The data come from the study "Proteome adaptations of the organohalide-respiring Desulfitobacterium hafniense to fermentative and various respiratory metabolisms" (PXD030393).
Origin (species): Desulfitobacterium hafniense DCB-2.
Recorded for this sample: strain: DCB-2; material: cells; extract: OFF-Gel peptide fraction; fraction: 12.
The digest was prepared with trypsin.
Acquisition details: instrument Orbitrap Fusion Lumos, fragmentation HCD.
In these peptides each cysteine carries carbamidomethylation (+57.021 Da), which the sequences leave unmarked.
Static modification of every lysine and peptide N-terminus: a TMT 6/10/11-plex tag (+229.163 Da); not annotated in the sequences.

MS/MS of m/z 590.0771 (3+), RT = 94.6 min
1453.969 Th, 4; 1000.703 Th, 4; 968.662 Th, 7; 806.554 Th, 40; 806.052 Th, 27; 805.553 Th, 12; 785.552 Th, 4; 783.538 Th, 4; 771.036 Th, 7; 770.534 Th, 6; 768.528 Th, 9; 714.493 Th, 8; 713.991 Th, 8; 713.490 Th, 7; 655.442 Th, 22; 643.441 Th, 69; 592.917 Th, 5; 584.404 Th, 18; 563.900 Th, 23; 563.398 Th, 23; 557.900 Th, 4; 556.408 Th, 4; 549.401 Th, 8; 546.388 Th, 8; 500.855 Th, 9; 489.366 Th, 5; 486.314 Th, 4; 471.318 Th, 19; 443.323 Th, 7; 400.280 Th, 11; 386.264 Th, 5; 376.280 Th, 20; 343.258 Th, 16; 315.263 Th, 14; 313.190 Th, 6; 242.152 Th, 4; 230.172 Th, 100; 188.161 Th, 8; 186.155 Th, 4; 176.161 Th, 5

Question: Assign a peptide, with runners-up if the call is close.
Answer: LGALAIKPGLK
Confidence in the match: secure, 99%
Could also be: none in contention

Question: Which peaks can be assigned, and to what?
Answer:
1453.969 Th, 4 n/a; 1000.703 Th, 4 y5; 968.662 Th, 7 n/a; 806.554 Th, 40 n/a; 806.052 Th, 27 n/a; 805.553 Th, 12 n/a; 785.552 Th, 4 n/a; 783.538 Th, 4 n/a; 771.036 Th, 7 n/a; 770.534 Th, 6 n/a; 768.528 Th, 9 b6; 714.493 Th, 8 y10^2+2i; 713.991 Th, 8 y10^2+i; 713.490 Th, 7 y10^2; 655.442 Th, 22 b5; 643.441 Th, 69 y4; 592.917 Th, 5 y7^2; 584.404 Th, 18 b4; 563.900 Th, 23 b7^2+i; 563.398 Th, 23 b7^2; 557.900 Th, 4 n/a; 556.408 Th, 4 a4; 549.401 Th, 8 n/a; 546.388 Th, 8 y3; 500.855 Th, 9 y5^2; 489.366 Th, 5 y2; 486.314 Th, 4 n/a; 471.318 Th, 19 b3; 443.323 Th, 7 a3; 400.280 Th, 11 b2; 386.264 Th, 5 n/a; 376.280 Th, 20 y1; 343.258 Th, 16 b1; 315.263 Th, 14 a1; 313.190 Th, 6 GALA internal; 242.152 Th, 4 GAL internal; 230.172 Th, 100 cleaved tag; 188.161 Th, 8 n/a; 186.155 Th, 4 n/a; 176.161 Th, 5 n/a

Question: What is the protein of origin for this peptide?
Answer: Phosphate acyltransferase (plsX, B8FRS7), residues 258 to 268.

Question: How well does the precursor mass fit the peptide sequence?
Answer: Error in ppm: +7.9 (calculated m/z 590.0724).